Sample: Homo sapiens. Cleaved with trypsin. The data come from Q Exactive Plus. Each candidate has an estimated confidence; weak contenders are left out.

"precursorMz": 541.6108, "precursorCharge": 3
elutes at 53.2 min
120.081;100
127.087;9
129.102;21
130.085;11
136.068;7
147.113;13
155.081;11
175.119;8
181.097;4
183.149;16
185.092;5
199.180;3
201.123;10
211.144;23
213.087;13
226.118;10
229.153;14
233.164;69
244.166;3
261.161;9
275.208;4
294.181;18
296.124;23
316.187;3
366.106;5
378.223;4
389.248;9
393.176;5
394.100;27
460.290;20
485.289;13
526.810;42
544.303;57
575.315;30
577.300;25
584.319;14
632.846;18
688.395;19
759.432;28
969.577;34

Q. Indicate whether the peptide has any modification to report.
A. Yes, it bears phosphorylation on T5.

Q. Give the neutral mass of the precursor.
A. 1621.811 Da = 3 × (m/z − 1.00728).

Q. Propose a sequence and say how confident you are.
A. LFPDT(ph)PLALDANKK, 0.99

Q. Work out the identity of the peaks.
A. y1 147.11; y2 275.21; y3 389.25; y4 460.29; y5 575.32; y6 688.40; y7 759.43; y9 969.58; y9^2 485.29; b2 261.16; y1-18 129.10; y1-17 130.09; y10-98^2 526.81; y11-98^2 584.32; y12-98^2 632.85; a2 233.16; int(PL-28) 183.15; int(PD-28) 185.09; int(PL) 211.14; int(PD) 213.09; int(PDT(ph)) 394.10; Imm-F 120.08

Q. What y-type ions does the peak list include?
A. y1, y2, y3, y4, y5, y6, y7 and y9.